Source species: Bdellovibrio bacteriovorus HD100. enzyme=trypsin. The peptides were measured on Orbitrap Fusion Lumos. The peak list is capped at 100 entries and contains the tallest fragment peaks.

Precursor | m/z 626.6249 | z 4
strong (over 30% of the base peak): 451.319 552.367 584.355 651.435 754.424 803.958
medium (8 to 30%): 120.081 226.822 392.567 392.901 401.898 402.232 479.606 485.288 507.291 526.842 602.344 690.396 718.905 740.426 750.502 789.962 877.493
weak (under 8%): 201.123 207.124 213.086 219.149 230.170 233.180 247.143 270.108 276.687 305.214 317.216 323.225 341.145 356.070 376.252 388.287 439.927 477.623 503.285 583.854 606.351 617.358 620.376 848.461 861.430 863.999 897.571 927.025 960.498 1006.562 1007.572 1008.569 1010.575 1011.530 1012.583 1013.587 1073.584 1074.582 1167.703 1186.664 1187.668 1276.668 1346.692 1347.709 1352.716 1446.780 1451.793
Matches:
  (tmtpro)-AMIK(tmtpro)DPDGAVFVVTK(tmtpro) [99%]
Modifications: a TMTpro tag on the N-terminus, a TMTpro tag on K4 and a TMTpro tag on K15 | Formula: C96[13C]21H194N20[15N]6O30S | Error: +0.1 ppm | Share of listed intensity explained: 73% | Protein: Fimbrial assembly protein (pilP, Q6MPI7) | Position in protein: 171-185 | Precursor neutral mass: 2502.470 Da
Marked peaks: 451.319 y1, 552.367 y2, 276.687 y2^2+, 651.435 y3, 750.502 y4, 897.571 y5, 1451.793 y11, 376.252 b1, 507.291 b2, 620.376 b3, 526.842 b4^2+, 1167.703 b5, 584.355 b5^2+, 690.396 b7^2+, 718.905 b8^2+, 754.424 b9^2+, 803.958 b10^2+, 877.493 b11^2+, 927.025 b12^2+, 317.216 y3-H2O^2+, 201.123 VT internal, 213.086 DP internal, 219.149 VF-CO internal, 247.143 VF internal, 270.108 PDG internal, 341.145 PDGA internal, 120.081 F immonium, 305.214 intact tag